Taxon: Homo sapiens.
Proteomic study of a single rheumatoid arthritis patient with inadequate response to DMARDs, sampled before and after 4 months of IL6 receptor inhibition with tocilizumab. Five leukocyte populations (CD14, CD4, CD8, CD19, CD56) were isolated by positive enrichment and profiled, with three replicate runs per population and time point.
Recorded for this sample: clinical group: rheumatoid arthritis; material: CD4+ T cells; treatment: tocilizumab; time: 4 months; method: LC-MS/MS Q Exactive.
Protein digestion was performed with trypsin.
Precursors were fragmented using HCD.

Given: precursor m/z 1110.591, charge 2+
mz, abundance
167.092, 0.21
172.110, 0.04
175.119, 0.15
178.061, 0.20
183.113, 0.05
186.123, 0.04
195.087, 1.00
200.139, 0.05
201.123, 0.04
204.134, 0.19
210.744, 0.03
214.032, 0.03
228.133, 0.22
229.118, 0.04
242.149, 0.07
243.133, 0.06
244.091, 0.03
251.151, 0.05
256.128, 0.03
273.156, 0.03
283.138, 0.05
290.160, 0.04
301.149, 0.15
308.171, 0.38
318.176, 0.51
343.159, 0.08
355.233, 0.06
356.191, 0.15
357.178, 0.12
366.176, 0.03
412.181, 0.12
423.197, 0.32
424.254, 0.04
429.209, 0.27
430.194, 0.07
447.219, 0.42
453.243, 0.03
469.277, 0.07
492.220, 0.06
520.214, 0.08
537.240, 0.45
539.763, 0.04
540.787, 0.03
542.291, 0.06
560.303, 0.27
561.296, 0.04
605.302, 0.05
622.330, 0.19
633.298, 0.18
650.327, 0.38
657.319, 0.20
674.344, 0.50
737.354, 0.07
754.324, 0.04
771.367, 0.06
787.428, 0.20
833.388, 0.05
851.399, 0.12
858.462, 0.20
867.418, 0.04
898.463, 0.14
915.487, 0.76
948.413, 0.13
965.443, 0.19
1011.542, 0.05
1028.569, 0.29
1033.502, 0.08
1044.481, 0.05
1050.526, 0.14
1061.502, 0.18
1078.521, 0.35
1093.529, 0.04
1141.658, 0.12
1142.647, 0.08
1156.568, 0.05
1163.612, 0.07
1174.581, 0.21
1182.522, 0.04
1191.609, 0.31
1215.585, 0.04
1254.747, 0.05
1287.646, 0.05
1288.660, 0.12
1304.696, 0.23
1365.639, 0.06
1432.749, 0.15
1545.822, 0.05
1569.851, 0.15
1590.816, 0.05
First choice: GHLDNISNNLLIGAINIENGK isolated at M+1
Certainty: high
Calculated mass: 2218.1706 Da; Matched intensity: 86%; Backbone bonds with an ion: 18 of 20; Protein: Aconitate hydratase, mitochondrial (ACO2, Q99798); Location: 608-628; Organism: Homo sapiens; Neutral mass: 2219.167 Da (M+1 peak); Residues whose order the peaks leave open: G1-H2, G20-K21
What each peak is:
- 167.09: a2
- 183.11: int IS-18
- 186.12: y2-18
- 195.09: b2
- 200.14: int NI-28
- 201.12: int IS
- 204.13: y2
- 228.13: int NI
- 229.12: int LD
- 242.15: int IGA
- 243.13: int IE
- 244.09: int EN
- 251.15: int HL
- 290.16: b3-18
- 301.15: y3-17
- 308.17: b3
- 318.18: y3
- 343.16: int LDN
- 355.23: int LIGA
- 356.19: int GAIN
- 357.18: int NIE
- 366.18: int HLD
- 423.20: b4
- 429.21: y4-18
- 430.19: y4-17
- 447.22: y4
- 520.21: b5-17
- 537.24: b5
- 539.76: b10(2+)
- 542.29: y5-18
- 560.30: y5
- 622.33: a6
- 633.30: b6-17
- 650.33: b6
- 657.32: y6-17
- 674.34: y6
- 737.35: b7
- 787.43: y7
- 833.39: b8-18
- 851.40: b8
- 858.46: y8
- 898.46: y9-17
- 915.49: y9
- 948.41: b9-17
- 965.44: b9
- 1011.54: y10-17
- 1028.57: y10
- 1050.53: a10
- 1061.50: b10-17
- 1078.52: b10
- 1141.66: y11
- 1163.61: a11
- 1174.58: b11-17
- 1191.61: b11
- 1254.75: y12
- 1304.70: b12
- 1432.75: b14
- 1545.82: b15
- 1569.85: y15